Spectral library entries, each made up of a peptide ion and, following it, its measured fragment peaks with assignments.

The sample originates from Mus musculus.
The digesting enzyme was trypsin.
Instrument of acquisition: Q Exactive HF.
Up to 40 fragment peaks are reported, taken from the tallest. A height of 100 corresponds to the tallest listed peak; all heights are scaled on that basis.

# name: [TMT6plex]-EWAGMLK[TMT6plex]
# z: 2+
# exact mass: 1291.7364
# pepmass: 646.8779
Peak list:
110.072:19
159.092:6 imm. W
173.150:6
175.119:4
176.160:7
186.153:8
188.160:10
214.318:5
230.171:100 cleaved tag
248.181:4
315.146:2 internal-WAG
315.260:4
329.194:5
331.218:28 a1
343.255:5
359.213:53 b1
376.276:35 y1
483.787:4
489.361:15 y2
517.301:11 a2
519.304:5
545.293:20 b2
588.338:7 a3
616.330:15 b3
620.402:6 y3
673.352:26 b4
677.423:18 y4
692.422:2
748.460:16 y5
757.469:2
776.398:10 a5
804.391:15 b5
828.500:2
917.481:5 b6
934.542:12 y6
1063.586:2
1134.620:5
1135.620:12
1137.628:8
1138.629:10
END
Est. probability: 99%

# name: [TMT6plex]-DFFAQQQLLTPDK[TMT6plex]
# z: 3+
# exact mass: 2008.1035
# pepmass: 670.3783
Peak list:
101.072:23 imm. Q
120.081:14 imm. F
136.076:16
146.093:7
175.119:5
200.103:9 internal-AQ
229.155:10
230.171:58 cleaved tag
239.114:11
240.098:20
257.125:11 internal-QQ
294.682:11 y3++
315.260:22
343.255:100
345.198:14 b1
355.690:9
376.276:65 y1
414.328:20
442.323:91
464.271:7 a2
491.304:19 y2
492.267:27 b2
588.357:58 y3
596.281:6
611.341:13 a3
639.335:69 b3
645.376:6
674.356:9
682.377:8 a4
689.405:21 y4
710.373:59 b4
727.400:9
802.488:10 y5
810.434:9 a5
838.432:40 b5
855.456:6
966.485:12 b6
983.520:5
1031.507:6
1094.548:8 b7
END
Est. probability: 99%

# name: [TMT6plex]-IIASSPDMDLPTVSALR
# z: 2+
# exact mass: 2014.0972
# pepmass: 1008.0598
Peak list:
110.072:6
120.081:12
136.076:4
155.082:4
158.093:4 y1-NH3
173.150:4
175.119:16 y1
176.160:5
181.097:3
183.149:5
185.092:3
186.153:4
188.160:6
211.145:4
213.087:4
227.103:5
229.167:3
230.171:100 cleaved tag
268.130:7
286.140:3
315.260:18 a1
339.167:6
343.255:26 b1
376.276:44
428.344:3 a2
456.339:14 b2
459.155:7 internal-PDMD
491.304:6
527.377:11 b3
605.346:3
614.411:8 b4
662.368:8
701.443:5 b5
743.444:6 y7
809.438:11
856.528:23 y8
913.517:4 b7
1102.597:7 y10
1159.589:5 b9
1314.669:3 y12
END
Est. probability: 99%

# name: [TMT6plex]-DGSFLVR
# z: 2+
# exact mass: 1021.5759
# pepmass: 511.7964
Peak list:
110.072:23
112.088:11 imm. R-NH3
115.087:11
116.071:16
120.081:40 imm. F
136.076:13
142.098:10
158.093:26 y1-NH3
159.092:8
175.119:100 y1
188.160:9
199.108:8
226.663:9
230.171:84 cleaved tag
257.161:13 y2-NH3
273.213:13
274.119:12 internal-GSF-H2O
292.130:8 internal-GSF
315.260:10
329.239:8
343.255:21
345.198:15 b1
347.708:14
372.245:16
376.276:20
461.257:15 a3
471.240:8 b3-H2O
480.314:26
485.330:15
489.251:63 b3
608.325:55 a4
618.311:10 b4-H2O
636.320:89 b4
678.395:55 y6
694.411:11
721.409:18 a5
749.404:32 b5
864.459:15
865.457:24
867.468:15
END
Est. probability: 98%